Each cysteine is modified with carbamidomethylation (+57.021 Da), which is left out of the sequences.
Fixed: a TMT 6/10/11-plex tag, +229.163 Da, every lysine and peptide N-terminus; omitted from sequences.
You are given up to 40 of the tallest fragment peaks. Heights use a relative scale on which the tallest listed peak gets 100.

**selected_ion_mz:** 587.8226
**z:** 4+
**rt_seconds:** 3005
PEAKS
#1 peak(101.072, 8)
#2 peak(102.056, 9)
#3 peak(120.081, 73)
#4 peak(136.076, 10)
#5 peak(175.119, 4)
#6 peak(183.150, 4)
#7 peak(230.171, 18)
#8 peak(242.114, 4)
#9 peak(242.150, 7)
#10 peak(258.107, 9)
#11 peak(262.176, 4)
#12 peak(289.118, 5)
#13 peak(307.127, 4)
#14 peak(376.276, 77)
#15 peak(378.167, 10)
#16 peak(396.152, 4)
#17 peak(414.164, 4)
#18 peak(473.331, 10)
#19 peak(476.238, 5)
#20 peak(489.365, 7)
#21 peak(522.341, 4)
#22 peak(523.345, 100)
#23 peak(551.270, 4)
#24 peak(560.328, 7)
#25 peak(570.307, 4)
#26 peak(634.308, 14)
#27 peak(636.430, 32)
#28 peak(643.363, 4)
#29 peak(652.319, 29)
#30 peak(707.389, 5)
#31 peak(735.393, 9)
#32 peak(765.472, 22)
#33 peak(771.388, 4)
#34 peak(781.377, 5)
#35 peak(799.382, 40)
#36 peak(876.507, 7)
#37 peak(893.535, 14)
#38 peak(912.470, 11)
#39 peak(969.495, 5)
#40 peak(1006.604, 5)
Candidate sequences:
- M[+15.9949]SSTFIGNSTAIQELFK, probability 99%
Modified residues: oxidation on M1 | Elemental formula: C99[13C]8H172N22[15N]2O32S | Error: +4.8 ppm | Matched intensity: 83% | Backbone bonds with an ion: 10 of 16 | Measured neutral mass: 2347.261 Da
Explained peaks:
imm(Q) 101.072
imm(E) 102.056
imm(F) 120.081
tag ion 230.171
IQ internal 242.150
QE internal 258.107
y2^2 262.176
y1 376.276
y2 523.345
b3 551.270
b4-H2O 634.308
y3 636.430
b4 652.319
b5-CH4SO 735.393
y4 765.472
a5 771.388
b5-H2O 781.377
b5 799.382
y5-NH3 876.507
y5 893.535
b6 912.470
b7 969.495

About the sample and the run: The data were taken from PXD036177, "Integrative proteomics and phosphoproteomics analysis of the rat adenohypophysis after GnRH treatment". Source species: Rattus norvegicus. The sample: material: adenohypophysis; multiplexed conditions: negative control and GnRH (gonadorelin) treated. Digest: trypsin. Mass spectrometer: Q Exactive HF. Fragmentation method: HCD.